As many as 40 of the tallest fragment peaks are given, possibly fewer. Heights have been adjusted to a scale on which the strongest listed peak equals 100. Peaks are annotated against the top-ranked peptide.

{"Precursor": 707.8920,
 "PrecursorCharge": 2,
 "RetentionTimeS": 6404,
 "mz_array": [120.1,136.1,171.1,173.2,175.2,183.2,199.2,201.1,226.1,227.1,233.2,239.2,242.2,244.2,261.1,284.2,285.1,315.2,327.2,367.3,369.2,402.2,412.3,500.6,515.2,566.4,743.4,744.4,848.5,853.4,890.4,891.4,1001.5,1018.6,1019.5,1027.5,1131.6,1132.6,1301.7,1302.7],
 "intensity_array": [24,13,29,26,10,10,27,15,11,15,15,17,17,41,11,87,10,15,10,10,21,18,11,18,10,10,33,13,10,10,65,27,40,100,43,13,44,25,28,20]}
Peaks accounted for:
244.2,y2
315.2,y3
402.2,y4
515.2,y5
743.4,y6
890.4,y7
1018.6,y8
1131.6,y9
566.4,y9++
1301.7,y11
171.1,b2
284.2,b3
226.1,y2-H2O
227.1,y2-NH3
1001.5,y8-NH3
369.2,a4
120.1,imm(F)
744.4,y6 13C
891.4,y7 13C
1019.5,y8 13C
1132.6,y9 13C
1302.7,y11 13C
Match: IGLIQFC[Nethylmaleimide]LSAPK
Est. probability: 0.99
Competing matches: none
Molecular formula: C66H107N15O17S
Theoretical neutral mass: 1413.7690 Da
Mass error: +0.3 ppm
Backbone bonds with an ion: 10 of 11
Neutral mass: 1413.769 Da
Order not fixed by the main ion series: P11-K12

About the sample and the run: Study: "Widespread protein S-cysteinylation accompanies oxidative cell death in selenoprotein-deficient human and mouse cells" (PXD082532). The study covers Homo sapiens and Mus musculus. Sample conditions: extract: in-gel tryptic digest. The proteins had been digested by trypsin. Acquired on Orbitrap Fusion Lumos with HCD. MS2 resolution: low (0.5 m/z tolerance).